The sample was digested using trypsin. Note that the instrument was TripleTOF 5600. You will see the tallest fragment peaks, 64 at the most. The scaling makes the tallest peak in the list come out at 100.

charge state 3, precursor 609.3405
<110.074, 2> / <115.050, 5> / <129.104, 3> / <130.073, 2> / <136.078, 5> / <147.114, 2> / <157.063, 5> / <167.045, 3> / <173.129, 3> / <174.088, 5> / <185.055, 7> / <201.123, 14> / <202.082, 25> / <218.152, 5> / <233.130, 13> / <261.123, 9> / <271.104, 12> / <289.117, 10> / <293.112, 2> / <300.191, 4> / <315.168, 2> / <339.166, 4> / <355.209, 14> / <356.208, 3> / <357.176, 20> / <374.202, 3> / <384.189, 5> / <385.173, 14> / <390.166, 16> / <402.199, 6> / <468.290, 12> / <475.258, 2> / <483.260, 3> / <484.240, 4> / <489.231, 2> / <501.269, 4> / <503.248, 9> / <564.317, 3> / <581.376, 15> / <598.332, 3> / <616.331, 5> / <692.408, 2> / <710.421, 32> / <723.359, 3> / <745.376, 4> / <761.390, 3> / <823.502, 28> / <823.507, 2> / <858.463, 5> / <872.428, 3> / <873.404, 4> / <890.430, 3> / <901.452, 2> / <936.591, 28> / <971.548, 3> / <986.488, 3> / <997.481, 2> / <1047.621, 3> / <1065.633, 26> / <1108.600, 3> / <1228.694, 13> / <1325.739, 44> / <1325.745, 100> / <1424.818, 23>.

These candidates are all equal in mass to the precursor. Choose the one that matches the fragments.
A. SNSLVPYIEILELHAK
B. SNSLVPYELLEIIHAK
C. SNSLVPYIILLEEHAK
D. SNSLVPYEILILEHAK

B, sequence SNSLVPYELLEIIHAK. Matched b and y ions: 15 for A, 18 for B, 12 for C and 16 for D.

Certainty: near certain
Ion assignments:
110.074,H immonium
129.104,y1-H2O
136.078,Y immonium
147.114,y1
174.088,a2
185.055,b2-NH3
201.123,y2-NH3
202.082,b2
218.152,y2
261.123,a3
271.104,b3-H2O
289.117,b3
293.112,int(YE)
300.191,int(SLV)
315.168,int(NSL)
355.209,y3
374.202,a4
384.189,b4-H2O
385.173,b4-NH3
390.166,int(PYE)
402.199,b4
468.290,y4
483.260,b5-H2O
484.240,b5-NH3
501.269,b5
503.248,int(PYEL)
581.376,y5
692.408,y6-H2O
710.421,y6
745.376,int(PYELLE)
761.390,b7
823.502,y7
872.428,b8-H2O
873.404,b8-NH3
890.430,b8
936.591,y8
986.488,b9-NH3
1047.621,y9-H2O
1065.633,y9
1228.694,y10
1325.745,y11
1424.818,y12